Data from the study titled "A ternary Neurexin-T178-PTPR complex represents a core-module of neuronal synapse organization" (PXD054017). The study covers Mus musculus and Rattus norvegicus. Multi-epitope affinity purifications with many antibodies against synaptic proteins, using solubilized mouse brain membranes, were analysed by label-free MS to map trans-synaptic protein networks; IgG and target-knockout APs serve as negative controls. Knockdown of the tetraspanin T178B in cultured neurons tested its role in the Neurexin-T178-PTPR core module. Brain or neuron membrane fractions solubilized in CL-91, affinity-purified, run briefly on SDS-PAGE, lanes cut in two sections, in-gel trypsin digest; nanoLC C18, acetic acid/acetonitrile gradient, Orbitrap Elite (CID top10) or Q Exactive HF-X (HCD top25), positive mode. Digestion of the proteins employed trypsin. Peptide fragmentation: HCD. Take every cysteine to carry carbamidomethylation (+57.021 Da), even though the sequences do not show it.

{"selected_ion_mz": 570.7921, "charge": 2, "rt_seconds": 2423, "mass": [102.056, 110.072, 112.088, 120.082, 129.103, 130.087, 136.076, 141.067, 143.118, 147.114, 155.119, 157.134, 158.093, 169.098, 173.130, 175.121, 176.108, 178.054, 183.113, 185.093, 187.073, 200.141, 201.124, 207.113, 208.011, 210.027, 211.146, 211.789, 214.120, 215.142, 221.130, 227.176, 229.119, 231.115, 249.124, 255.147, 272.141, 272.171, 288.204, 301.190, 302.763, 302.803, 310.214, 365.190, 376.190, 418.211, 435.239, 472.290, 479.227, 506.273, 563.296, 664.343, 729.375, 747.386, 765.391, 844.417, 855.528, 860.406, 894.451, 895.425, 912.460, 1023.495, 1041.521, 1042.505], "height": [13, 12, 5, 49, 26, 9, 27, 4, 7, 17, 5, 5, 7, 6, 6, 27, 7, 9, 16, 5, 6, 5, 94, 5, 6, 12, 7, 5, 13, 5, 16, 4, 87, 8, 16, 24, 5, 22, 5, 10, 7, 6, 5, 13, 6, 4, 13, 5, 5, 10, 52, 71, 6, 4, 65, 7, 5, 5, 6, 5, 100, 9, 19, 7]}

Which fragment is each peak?
175.121 [y1 +R], 272.171 [y2 +P], 435.239 [y3 +Y], 506.273 [y4 +A], 563.296 [y5 +G], 664.343 [y6 +T], 765.391 [y7 +T], 912.460 [y8 +F], 1041.521 [y9 +E], 229.119 [b2 +VE], 376.190 [b3 +F], 158.093 [y1-NH3], 255.147 [y2-NH3], 418.211 [y3-NH3], 747.386 [y7-H2O], 894.451 [y8-H2O], 895.425 [y8-NH3], 1023.495 [y9-H2O], 201.124 [a2], 221.130 [int FT-CO], 231.115 [int FT-H2O], 249.124 [int FT], 102.056 [Imm-E], 112.088 [Imm-R-NH3], 120.082 [Imm-F], 136.076 [Imm-Y]

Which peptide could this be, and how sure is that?
VEFTTGAYPR [very high]